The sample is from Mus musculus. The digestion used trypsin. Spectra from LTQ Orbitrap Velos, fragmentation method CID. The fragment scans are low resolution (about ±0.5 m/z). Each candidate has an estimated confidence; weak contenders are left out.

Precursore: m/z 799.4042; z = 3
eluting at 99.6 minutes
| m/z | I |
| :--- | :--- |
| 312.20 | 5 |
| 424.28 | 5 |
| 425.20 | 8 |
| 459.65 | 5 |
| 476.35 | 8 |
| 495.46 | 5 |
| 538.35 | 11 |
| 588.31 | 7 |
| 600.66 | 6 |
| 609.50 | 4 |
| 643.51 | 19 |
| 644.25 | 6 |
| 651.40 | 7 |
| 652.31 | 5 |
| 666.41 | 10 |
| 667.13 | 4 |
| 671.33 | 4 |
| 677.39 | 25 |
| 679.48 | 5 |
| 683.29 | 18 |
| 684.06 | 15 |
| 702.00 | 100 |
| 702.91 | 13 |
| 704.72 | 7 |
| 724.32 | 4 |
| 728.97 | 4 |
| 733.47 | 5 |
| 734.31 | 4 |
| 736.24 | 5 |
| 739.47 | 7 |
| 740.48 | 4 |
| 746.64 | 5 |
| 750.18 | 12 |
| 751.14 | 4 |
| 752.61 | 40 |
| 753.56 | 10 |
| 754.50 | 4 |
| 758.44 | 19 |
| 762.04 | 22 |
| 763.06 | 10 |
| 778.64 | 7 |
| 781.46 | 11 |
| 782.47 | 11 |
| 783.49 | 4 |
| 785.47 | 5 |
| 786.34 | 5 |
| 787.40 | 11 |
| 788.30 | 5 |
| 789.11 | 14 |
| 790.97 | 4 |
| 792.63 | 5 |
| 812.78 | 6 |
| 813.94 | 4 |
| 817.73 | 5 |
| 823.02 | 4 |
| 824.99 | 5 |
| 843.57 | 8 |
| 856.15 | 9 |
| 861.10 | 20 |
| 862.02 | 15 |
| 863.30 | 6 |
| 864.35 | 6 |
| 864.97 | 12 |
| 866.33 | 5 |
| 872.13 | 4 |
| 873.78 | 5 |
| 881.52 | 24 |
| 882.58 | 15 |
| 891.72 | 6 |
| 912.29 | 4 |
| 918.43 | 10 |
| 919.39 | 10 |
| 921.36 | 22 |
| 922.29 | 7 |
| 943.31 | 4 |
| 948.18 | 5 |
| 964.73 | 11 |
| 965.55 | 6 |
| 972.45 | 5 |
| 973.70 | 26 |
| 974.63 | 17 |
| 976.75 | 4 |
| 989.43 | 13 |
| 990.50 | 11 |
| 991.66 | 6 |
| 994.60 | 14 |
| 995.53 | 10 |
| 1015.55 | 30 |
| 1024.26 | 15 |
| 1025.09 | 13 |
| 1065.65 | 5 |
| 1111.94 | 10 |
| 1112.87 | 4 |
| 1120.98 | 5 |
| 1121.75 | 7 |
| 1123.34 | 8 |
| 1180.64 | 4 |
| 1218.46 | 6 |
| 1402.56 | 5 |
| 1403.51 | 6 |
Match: (tmt)-C(nem)EYPAAC(nem)NALETLLIHR (highly likely, 90%)
Elemental formula: C103[13C]4H167N26[15N]O31S2
Monoisotopic mass: 2395.1867 Da
Error: +1.7 ppm
Cleavages seen: 11 of 16
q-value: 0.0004
Protein: Delta-1-pyrroline-5-carboxylate synthase (Aldh18a1, Q9Z110)
Order not shown by the fragments: C1-A5, C7-N8
Fragment assignments: 702.00 (b9^2), 752.61 (y6), 881.52 (y7), 758.44 (b10^2), 882.58 (y7 isotope), 994.60 (y8), 989.43 (b6), 538.35 (y4), 753.56 (y6 isotope), 918.43 (b5), 1111.94 (b16^2), 995.53 (y8 isotope), 666.41 (b8^2), 425.20 (y3), 651.40 (y5), 312.20 (y2), 1065.65 (y9), 1402.56 (b9)